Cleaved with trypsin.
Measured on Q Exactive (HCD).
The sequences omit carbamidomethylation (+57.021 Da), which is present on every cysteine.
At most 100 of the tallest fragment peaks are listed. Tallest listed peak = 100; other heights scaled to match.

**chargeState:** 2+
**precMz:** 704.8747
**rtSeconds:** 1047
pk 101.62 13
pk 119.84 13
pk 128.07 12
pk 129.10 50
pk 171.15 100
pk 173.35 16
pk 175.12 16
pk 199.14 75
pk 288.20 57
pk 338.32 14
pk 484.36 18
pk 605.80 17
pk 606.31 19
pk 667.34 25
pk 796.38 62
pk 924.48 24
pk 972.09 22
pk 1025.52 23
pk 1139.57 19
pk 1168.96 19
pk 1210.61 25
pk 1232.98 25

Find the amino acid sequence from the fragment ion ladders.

Neutral mass 1407.735 Da (precursor m/z 704.8747, 2+).

The y series is read from the C-terminus and starts from water plus a proton (19.018):
y1 175.12: +156.10 = R
y2 288.20: +113.08 = L/I
y? 667.34: +379.14 = an open gap
y? 796.38: +129.04 = E
y? 924.48: +128.10 = K
y? 1025.52: +101.04 = T
y? 1139.57: +114.05 = N
y? 1210.61: +71.04 = A
Gap from the last y ion to MH+: 198.13 = perhaps V + V

The steps fix <198.13>ANTKE<379.14>LR, where a mass stands for residues that they leave open. Mass does not tell L from I, so L stands for either.

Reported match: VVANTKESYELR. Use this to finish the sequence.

VV weighs 198.137, for the gap of 198.13.
SYE weighs 379.138, for the gap of 379.14.
The whole peptide comes to 1407.736 Da, against 1407.735 measured.

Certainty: 99%
Identified fragments: 175.12 y1, 288.20 y2, 667.34 y5, 796.38 y6, 924.48 y7, 1025.52 y8, 1139.57 y9, 1210.61 y10, 605.80 y10 2+, 199.14 b2, 171.15 a2